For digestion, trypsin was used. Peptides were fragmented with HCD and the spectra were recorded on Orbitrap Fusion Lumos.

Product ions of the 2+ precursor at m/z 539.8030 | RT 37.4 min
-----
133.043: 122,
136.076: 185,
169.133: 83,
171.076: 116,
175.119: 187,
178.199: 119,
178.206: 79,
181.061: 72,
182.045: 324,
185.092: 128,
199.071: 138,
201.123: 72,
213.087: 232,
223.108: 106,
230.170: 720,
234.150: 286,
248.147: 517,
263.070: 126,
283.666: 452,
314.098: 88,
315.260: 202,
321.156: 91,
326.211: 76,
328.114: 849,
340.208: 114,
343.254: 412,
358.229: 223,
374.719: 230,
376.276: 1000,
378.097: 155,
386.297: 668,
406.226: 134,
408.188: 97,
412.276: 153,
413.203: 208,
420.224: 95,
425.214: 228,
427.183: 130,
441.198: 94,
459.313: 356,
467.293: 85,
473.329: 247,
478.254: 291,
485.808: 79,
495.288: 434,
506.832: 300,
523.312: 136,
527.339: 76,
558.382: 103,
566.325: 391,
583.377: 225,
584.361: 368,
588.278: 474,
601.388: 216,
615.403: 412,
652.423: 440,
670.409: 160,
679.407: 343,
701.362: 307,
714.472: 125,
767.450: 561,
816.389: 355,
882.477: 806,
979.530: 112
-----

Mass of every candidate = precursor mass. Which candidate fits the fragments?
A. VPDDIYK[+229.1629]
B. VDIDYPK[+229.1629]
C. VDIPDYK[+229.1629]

A
Ion types: b and y; matched: 6 for A, 3 for B and 2 for C.

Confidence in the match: 0.98
What each peak is:
imm(Y)	136.08
a2	169.13
cleaved tag	230.17
y1	376.28
b4	427.18
y3	652.42
y4	767.45
y5	882.48
y6	979.53